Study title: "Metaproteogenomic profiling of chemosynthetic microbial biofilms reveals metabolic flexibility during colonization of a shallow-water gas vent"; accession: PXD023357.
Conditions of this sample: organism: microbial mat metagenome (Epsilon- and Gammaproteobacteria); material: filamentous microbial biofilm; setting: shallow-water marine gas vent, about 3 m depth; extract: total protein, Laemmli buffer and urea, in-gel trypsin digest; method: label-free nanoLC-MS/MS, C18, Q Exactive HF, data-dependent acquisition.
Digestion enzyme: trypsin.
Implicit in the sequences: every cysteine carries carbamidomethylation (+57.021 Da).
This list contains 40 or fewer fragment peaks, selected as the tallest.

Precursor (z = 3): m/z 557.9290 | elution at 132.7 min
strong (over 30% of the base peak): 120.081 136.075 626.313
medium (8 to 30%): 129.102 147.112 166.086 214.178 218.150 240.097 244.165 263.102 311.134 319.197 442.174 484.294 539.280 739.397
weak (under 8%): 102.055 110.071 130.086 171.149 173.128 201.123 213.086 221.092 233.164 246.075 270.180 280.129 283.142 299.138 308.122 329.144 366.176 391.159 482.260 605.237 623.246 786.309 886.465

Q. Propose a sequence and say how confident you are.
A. EQAMYYFLSGYTAK
Match probability: 99%

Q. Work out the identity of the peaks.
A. 147.112 y1+ | 218.150 y2+ | 319.197 y3+ | 482.260 y4+ | 539.280 y5+ | 626.313 y6+ | 739.397 y7+ | 886.465 y8+ | 329.144 b3+ | 623.246 b5+ | 786.309 b6+ | 129.102 y1-H2O+ | 130.086 y1-NH3+ | 201.123 y2-NH3+ | 240.097 b2-H2O+ | 311.134 b3-H2O+ | 442.174 b4-H2O+ | 605.237 b5-H2O+ | 102.055 a1+ | 221.092 internal GY | 308.122 internal SGY | 120.081 F immonium | 136.075 Y immonium

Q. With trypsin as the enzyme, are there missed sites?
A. Count: 0.

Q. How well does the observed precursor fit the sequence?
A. The expected m/z is 557.9290, making the error +0.1 ppm.

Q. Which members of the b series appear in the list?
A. b3, b5 and b6.